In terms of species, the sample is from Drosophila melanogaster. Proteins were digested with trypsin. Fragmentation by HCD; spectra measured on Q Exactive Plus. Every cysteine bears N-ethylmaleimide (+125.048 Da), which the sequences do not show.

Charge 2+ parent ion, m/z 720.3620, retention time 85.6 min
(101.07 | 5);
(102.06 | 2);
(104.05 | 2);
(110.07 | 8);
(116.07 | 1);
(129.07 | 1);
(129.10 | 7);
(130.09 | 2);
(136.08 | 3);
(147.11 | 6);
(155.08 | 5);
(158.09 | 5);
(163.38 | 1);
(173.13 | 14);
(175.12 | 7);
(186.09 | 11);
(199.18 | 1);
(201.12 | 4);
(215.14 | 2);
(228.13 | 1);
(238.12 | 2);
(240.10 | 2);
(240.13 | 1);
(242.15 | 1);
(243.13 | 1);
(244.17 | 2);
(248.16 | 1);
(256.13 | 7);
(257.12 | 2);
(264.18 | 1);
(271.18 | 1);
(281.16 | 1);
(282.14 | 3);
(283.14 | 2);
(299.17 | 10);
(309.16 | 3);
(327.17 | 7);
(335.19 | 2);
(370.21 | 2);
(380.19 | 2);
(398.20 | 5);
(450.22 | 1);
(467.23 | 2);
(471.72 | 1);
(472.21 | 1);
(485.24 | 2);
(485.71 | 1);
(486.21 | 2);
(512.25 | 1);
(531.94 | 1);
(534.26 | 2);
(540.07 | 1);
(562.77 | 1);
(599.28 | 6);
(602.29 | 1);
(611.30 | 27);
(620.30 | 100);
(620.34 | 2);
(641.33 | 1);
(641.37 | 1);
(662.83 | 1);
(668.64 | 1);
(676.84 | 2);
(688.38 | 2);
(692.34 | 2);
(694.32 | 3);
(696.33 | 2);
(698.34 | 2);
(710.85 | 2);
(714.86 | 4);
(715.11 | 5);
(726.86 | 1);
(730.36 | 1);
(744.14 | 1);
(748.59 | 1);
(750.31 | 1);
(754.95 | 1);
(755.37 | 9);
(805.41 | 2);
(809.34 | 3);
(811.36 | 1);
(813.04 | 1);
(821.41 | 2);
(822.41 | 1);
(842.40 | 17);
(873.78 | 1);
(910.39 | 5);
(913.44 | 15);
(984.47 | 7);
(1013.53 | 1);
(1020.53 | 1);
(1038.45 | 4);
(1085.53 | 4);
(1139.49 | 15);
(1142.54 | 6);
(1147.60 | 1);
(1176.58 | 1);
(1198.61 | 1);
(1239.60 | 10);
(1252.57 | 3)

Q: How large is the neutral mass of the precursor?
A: 1438.709 Da, which is the difference m/z − 1.00728 multiplied by 2.

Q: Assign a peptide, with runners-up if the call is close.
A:
1. SLPGTAASGVSSSYR	confident

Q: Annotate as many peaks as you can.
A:
175.12 → y1+
512.25 → y4+
599.28 → y5+
698.34 → y6+
755.37 → y7+
842.40 → y8+
913.44 → y9+
984.47 → y10+
1085.53 → y11+
1142.54 → y12+
1239.60 → y13+
620.30 → y13++
676.84 → y14++
201.12 → b2+
158.09 → y1-NH3+
534.26 → y11-H2O++
562.77 → y12-H2O++
611.30 → y13-H2O++
173.13 → a2+
155.08 → internal-PG
238.12 → internal-PGT-H2O
256.13 → internal-PGT
327.17 → internal-PGTA
398.20 → internal-PGTAA
485.24 → internal-PGTAAS
136.08 → immonium Y
Probable co-eluting peptide: NAITQTDNEFER [z=2] - b2+ 186.09, b3+ 299.17, y5+ 694.32, y6+ 809.34, y7+ 910.39, y8+ 1038.45, y9+ 1139.49, y10+ 1252.57